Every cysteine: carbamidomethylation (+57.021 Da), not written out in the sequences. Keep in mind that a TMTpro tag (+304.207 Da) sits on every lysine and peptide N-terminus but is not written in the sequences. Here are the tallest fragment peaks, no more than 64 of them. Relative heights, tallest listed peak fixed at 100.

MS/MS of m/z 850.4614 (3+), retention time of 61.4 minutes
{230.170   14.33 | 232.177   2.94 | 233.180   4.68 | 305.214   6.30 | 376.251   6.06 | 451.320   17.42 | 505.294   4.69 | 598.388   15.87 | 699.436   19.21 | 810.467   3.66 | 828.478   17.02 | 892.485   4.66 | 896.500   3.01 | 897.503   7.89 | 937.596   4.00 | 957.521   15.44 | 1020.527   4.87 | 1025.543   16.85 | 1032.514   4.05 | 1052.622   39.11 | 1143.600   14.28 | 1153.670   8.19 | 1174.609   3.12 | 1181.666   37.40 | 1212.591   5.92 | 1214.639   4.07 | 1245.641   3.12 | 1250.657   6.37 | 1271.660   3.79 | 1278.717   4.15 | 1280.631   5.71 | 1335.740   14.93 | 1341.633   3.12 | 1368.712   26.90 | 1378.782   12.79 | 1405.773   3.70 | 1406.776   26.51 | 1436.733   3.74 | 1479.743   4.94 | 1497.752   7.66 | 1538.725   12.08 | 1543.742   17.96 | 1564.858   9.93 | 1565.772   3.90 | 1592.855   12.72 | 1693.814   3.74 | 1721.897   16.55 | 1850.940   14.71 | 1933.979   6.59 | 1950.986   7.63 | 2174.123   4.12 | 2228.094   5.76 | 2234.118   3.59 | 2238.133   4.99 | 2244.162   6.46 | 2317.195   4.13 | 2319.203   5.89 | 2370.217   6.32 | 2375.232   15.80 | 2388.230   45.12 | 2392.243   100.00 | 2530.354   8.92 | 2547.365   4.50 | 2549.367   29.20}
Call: AEKDEPGAWEETFK
Assignment confidence: secure, 99%
Alternatives: none found
Modifications: only the fixed ones | Molecular formula: C97[13C]21H180N20[15N]6O35 | Precursor mass error: -0.3 ppm | Intensity explained: 53% | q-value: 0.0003 | Measured neutral mass: 2548.362 Da
Peak identities: y1 +K = 451.320; y2 +F = 598.388; y3 +T = 699.436; y4 +E = 828.478; y5 +E = 957.521; y6 +W = 1143.600; y7 +A = 1214.639; y8 +G = 1271.660; y9 +P = 1368.712; y10 +E = 1497.752; y13 +EKD = 2174.123; b1 +A = 376.251; b2 +E = 505.294; b3 +K = 937.596; b4 +D = 1052.622; b5 +E = 1181.666; b6 +P = 1278.717; b7 +G = 1335.740; b8 +A = 1406.776; b9 +W = 1592.855; b10 +E = 1721.897; b11 +E = 1850.940; y4-H2O = 810.467; y10-H2O = 1479.743; b12-H2O = 1933.979; a5 = 1153.670; a8 = 1378.782; a9 = 1564.858; p = 2549.367; tag ion = 305.214

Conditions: Sample from Rattus norvegicus. Sample conditions: material: hippocampus; time: young adult (8 weeks old at start); tmt mix: ethanol gavage and water gavage rats; fraction: 20. The peptides come from proteins digested with trypsin. Spectra from Q Exactive HF.